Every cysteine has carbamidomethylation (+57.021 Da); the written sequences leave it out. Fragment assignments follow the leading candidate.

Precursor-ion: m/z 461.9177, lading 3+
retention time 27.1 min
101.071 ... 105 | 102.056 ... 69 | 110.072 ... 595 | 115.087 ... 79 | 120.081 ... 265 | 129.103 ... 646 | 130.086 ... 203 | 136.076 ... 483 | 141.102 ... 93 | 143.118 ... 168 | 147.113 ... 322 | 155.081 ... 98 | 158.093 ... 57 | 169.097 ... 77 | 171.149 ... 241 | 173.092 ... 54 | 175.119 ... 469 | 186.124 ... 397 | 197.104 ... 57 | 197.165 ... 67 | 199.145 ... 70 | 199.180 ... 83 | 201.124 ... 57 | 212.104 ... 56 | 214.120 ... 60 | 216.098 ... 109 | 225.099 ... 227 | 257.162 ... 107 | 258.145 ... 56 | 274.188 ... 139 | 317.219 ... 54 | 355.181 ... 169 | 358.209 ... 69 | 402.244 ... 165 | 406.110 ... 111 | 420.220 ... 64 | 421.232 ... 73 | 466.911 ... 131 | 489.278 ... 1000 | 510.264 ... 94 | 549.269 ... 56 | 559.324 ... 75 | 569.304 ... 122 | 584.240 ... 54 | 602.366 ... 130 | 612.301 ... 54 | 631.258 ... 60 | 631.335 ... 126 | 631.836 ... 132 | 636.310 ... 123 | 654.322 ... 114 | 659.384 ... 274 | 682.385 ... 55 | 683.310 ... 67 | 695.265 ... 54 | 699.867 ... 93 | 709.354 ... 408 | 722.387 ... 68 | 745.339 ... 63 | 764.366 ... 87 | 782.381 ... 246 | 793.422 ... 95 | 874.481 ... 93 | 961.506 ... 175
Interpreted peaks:
ion	m/z
y4	489.28
immonium H	110.07
y1	175.12
y6	659.38
b9	782.38
a2	171.15
internal-SH	225.10
y10	961.51
y3	402.24
y2	274.19
y5	602.37
b7-H2O	636.31
b7	654.32
internal-SQ	216.10
y2-NH3	257.16
immonium Q	101.07
b5	510.26
y9	874.48
b9-H2O	764.37
b2	199.15
internal-SH-CO	197.10
y1-NH3	158.09
internal-LS	201.12
internal-GLS	258.15
Best hit: VVSHSGSAGLSQVR
Estimated probability: 0.99
Monoisotopic mass: 1382.7266 Da
Cleavages seen: 10 of 13
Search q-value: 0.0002
Protein: Nuclear factor related to kappa-B-binding protein (NFRKB, Q6P4R8)
Location: 793-806
Organism: Homo sapiens
Order not shown by the fragments: S3-H4, G6-S7

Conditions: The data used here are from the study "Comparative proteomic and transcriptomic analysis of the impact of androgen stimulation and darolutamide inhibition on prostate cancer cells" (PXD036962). Taxonomy: Homo sapiens. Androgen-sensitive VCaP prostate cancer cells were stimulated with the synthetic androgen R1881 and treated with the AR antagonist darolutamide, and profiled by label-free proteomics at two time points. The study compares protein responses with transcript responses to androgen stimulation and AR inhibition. Sample conditions: strain: VCaP; material: prostate cancer cell line. Cleavage enzyme: trypsin. Mass spectrometer: Q Exactive Plus. Fragmentation method: HCD.